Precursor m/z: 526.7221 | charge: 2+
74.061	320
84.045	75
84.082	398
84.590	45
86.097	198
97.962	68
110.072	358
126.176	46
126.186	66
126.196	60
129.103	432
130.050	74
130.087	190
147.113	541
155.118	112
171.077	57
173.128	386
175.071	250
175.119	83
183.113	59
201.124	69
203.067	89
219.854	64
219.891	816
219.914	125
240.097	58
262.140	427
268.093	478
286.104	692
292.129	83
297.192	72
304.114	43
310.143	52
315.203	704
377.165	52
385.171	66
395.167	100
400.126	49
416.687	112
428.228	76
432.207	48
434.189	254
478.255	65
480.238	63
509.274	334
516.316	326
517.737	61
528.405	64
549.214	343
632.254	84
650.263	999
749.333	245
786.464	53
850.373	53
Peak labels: 74.061 (immonium T), 84.082 (immonium K-NH3), 129.103 (y1-H2O), 130.087 (y1-NH3), 147.113 (y1), 173.128 (internal TV-CO), 175.071 (a2), 183.113 (internal TV-H2O), 201.124 (internal TV), 203.067 (b2), 262.140 (y2), 286.104 (b3-H2O), 304.114 (b3), 377.165 (y3), 385.171 (b4-H2O), 416.687 (y8-H2O 2+), 434.189 (y4), 549.214 (y5), 632.254 (y6-H2O), 650.263 (y6), 749.333 (y7), 850.373 (y8)
Call: DSTVTN[Deamidated]GDDK
Confidence: 99%
Mods: deamidation on N6 | Calculated monoisotopic mass: 1051.4306 Da | Intensity explained: 55% | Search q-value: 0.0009 | From protein: Maternal protein exuperantia (exu, P28750) | Order not shown by the fragments: D1-S2

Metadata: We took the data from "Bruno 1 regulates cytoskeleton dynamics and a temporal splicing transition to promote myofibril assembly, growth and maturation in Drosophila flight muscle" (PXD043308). The sample was sourced from Drosophila melanogaster. Sample details: material: flight muscle. The proteins had been digested by trypsin. Acquisition details: instrument Q Exactive HF, fragmentation HCD.